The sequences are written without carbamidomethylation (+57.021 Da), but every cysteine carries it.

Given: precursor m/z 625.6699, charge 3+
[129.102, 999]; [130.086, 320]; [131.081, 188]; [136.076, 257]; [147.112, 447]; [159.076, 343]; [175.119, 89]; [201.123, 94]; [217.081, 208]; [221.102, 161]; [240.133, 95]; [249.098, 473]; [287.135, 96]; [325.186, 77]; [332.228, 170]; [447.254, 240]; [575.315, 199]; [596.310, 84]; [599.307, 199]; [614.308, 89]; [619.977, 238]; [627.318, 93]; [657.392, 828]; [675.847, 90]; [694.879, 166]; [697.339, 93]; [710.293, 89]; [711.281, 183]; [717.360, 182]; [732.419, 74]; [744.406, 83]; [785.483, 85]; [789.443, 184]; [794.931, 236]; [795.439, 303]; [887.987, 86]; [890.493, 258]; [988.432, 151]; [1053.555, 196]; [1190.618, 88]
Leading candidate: TGQTVVVHYTGTLAN[Deamidated]GKK - very strong, 99%
Matched intensity: 57% | Protein: peptidylprolyl isomerase (100119136, A0A7M7HDK8) | Position in protein: 19-36 | Protein's organism: Nasonia vitripennis | Observed mass: 1873.988 Da
Ion assignments:
y1-H2O 129.102
y1-NH3 130.086
a2 131.081
Y immonium 136.076
y1 147.112
b2 159.076
int TV 201.123
b3 287.135
y3 332.228
y4 447.254
b12-NH3^2 614.308
y13^2 694.879
y7 732.419
y14^2 744.406
y8 789.443
y15^2 794.931
y15^2 13C 795.439
y9 890.493
y10 1053.555
y11 1190.618

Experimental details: The material is from Nasonia vitripennis. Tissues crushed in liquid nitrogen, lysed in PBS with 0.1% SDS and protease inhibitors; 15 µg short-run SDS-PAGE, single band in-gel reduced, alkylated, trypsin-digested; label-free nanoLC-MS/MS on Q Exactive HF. Digest: trypsin. Run on Q Exactive HF.